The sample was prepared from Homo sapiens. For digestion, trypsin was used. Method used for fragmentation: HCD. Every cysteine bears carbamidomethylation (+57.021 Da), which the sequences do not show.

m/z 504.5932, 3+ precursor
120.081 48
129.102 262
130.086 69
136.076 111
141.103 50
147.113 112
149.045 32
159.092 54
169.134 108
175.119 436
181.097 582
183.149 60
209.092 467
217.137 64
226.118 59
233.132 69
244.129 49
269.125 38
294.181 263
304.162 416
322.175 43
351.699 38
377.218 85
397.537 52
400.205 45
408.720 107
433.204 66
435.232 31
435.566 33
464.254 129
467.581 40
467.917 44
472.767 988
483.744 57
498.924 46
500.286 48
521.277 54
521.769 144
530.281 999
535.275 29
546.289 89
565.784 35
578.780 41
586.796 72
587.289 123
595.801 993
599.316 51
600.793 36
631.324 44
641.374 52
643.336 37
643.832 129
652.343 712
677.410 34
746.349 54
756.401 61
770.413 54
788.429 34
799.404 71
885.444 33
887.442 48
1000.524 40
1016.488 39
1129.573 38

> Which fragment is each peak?
175.119,y1
304.162,y2
433.204,y3
546.289,y4
351.699,y5++
408.720,y6++
472.767,y7++
530.281,y8++
595.801,y9++
397.537,y9+++
652.343,y10++
435.232,y10+++
467.581,y11+++
209.092,b2
322.175,b3
483.744,b8++
799.404,y6-NH3
400.205,y6-NH3++
464.254,y7-NH3++
521.277,y8-H2O++
521.769,y8-NH3++
586.796,y9-H2O++
587.289,y9-NH3++
643.336,y10-H2O++
643.832,y10-NH3++
181.097,a2
294.181,a3
244.129,DK internal
435.566,y10+++ M+1
467.917,y11+++ M+1

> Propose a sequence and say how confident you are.
(pyro)-QPLMDKNRIEER
Reliability: almost certain, 99%